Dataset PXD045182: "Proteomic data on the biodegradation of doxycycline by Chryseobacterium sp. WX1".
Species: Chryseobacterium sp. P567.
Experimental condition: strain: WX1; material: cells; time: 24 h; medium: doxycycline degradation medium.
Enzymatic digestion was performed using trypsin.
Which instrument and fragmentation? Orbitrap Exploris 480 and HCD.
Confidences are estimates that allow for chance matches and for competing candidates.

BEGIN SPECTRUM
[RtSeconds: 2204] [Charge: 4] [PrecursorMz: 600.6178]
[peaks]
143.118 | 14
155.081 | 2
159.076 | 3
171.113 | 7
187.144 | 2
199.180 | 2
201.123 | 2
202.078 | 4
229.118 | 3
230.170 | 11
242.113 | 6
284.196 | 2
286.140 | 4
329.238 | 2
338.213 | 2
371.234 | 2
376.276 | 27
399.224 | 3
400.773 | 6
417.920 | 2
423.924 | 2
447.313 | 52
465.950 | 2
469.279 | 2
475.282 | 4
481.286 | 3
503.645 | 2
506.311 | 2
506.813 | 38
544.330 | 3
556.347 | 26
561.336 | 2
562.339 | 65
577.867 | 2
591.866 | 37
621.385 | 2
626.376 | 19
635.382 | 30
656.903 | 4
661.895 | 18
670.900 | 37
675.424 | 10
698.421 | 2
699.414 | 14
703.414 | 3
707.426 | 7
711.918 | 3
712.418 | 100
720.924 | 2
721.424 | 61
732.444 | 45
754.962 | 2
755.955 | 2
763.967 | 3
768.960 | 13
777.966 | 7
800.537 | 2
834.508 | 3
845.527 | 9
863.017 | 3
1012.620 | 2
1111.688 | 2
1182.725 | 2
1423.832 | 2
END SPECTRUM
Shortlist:
- [+229.1629]-VT[-18.0106]NK[+229.1629]DIASATILGLDAK[+229.1629]: 0.55
- [+229.1629]-VTNK[+229.1629]D[-18.0106]IASATILGLDAK[+229.1629]: 0.35
Positional isomers that this scan does not fully resolve.
Labelled peaks for the leading candidate: b10-H2O++ 712.418 | y3 562.339 | b10++ 721.424 | y2 447.313 | y5 732.444 | b9++ 670.900 | b7++ 591.866 | b8++ 635.382 | y1 376.276 | b6++ 556.347 | b8-H2O++ 626.376 | b9-H2O++ 661.895 | LG-CO internal 143.118 | b11-H2O++ 768.960 | intact tag 230.170 | y4 675.424 | y6 845.527 | LG internal 171.113 | b11++ 777.966 | GLD internal 286.140 | b13++ 863.017 | y3-H2O 544.330 | DI internal 229.118 | AS internal 159.076 | b12++ 834.508 | LGLD internal 399.224 | y4++ 338.213 | b1 329.238 | b6 1111.688 | ILG internal 284.196 | b10-H2O 1423.832 | DI-CO internal 201.123 | b7 1182.725